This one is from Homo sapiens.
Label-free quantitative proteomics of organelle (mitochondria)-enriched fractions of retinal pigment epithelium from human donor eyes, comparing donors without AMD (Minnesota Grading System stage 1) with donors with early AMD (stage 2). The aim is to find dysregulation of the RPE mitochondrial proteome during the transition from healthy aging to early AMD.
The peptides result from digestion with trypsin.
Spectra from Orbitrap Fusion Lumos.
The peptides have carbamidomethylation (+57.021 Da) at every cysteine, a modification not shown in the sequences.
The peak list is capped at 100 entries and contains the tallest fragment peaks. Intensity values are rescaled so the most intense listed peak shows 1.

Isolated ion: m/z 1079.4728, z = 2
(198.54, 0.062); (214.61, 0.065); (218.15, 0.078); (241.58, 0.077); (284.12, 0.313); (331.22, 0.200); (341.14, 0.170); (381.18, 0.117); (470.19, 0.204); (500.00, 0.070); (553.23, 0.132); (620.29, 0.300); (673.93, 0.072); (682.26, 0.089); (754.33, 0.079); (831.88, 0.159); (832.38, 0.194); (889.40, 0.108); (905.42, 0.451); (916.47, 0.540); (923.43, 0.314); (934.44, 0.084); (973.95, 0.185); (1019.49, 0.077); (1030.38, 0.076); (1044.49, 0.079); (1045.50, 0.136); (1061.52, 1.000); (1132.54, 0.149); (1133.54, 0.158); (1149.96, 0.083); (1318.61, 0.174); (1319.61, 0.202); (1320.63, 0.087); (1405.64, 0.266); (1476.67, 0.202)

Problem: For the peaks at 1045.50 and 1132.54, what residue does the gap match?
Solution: The step is 87.04; serine (S) has residue mass 87.03 and matches it.

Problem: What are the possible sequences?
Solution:
  (-17.03)-QTPADGEASGESEPAKGSEEAK | 0.99

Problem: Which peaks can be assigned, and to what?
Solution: y2 (218.15), int(PAD) (284.12), int(PADG) (341.14), b4 (381.18), int(PADGE) (470.19), b6 (553.23), y6 (620.29), b7 (682.26), y17^2 (831.88), y17^2 M+1 (832.38), y18^2 (889.40), y9 (916.47), y10 (1045.50), y11 (1132.54), y13 (1318.61), y13 M+1 (1319.61), y14 (1405.64), y15 (1476.67)